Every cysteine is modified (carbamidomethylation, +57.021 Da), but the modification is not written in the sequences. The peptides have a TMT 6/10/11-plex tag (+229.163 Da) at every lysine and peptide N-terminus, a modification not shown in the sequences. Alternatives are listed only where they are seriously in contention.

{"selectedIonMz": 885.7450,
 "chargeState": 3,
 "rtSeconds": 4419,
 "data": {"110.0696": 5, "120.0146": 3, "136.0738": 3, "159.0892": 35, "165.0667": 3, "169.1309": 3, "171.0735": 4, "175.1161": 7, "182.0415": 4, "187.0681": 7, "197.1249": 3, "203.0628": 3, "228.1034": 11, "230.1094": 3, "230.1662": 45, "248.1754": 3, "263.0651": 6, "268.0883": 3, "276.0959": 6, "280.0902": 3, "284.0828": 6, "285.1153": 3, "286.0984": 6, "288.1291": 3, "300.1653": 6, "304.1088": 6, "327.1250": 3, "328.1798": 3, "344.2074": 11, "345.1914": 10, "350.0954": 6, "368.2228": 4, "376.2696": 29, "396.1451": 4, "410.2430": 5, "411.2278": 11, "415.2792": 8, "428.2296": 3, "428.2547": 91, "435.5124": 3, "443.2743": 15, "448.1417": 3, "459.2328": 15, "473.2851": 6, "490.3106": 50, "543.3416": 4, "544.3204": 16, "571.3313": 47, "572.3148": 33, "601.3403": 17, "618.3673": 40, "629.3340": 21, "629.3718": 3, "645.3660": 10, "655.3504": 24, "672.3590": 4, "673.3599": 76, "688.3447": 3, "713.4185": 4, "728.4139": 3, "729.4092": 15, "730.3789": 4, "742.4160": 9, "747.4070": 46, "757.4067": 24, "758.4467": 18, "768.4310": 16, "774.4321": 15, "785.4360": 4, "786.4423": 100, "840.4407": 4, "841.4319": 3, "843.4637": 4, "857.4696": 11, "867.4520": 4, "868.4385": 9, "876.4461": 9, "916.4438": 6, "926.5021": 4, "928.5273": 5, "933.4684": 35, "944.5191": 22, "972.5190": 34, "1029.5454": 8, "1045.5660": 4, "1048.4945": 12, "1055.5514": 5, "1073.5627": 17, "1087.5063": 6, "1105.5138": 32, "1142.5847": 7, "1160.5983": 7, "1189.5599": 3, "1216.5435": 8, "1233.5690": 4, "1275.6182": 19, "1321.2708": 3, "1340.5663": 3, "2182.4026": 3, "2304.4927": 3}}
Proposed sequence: DNLTLWTSDM[Oxidation]QGDGEEQNK - very strong
Mods: oxidation on M10; Mass error: -15.2 ppm; Protein's organism: Mus musculus; Measured neutral mass: 2654.213 Da; Order not shown by the fragments: none
Ions assigned: 159.0892 = imm W | 187.0681 = internal GE | 203.0628 = internal SD | 230.1662 = tag ion | 263.0651 = internal DM[Oxidation] | 276.0959 = internal M[Oxidation]Q | 286.0984 = internal TSD-18 | 288.1291 = internal WT | 300.1653 = internal LW | 304.1088 = internal TSD | 345.1914 = b1 | 350.0954 = internal SDM[Oxidation] | 376.2696 = y1 | 448.1417 = internal DM[Oxidation]QG | 459.2328 = b2 | 473.2851 = y2-17 | 490.3106 = y2 | 544.3204 = a3 | 572.3148 = b3 | 601.3403 = y3-17 | 618.3673 = y3 | 645.3660 = a4 | 655.3504 = b4-18 | 673.3599 = b4 | 730.3789 = y4-17 | 747.4070 = y4 | 758.4467 = a5 | 768.4310 = b5-18 | 786.4423 = b5 | 876.4461 = y5 | 916.4438 = y6-17 | 933.4684 = y6 | 944.5191 = a6 | 972.5190 = b6 | 1045.5660 = a7 | 1048.4945 = y7 | 1055.5514 = b7-18 | 1073.5627 = b7 | 1087.5063 = y8-18 | 1105.5138 = y8 | 1142.5847 = b8-18 | 1160.5983 = b8 | 1216.5435 = y9-17 | 1233.5690 = y9 | 1275.6182 = b9

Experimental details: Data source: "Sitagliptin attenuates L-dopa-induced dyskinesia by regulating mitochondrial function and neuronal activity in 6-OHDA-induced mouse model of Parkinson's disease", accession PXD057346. Sample organism: Mus musculus. Sample conditions: run type: fraction series; material: striatum; mixed conditions: vehicle + L-dopa and sitagliptin + L-dopa; fraction: fraction 09. Digestion protease: trypsin. MS instrument: Orbitrap Exploris 240 | fragmentation: HCD.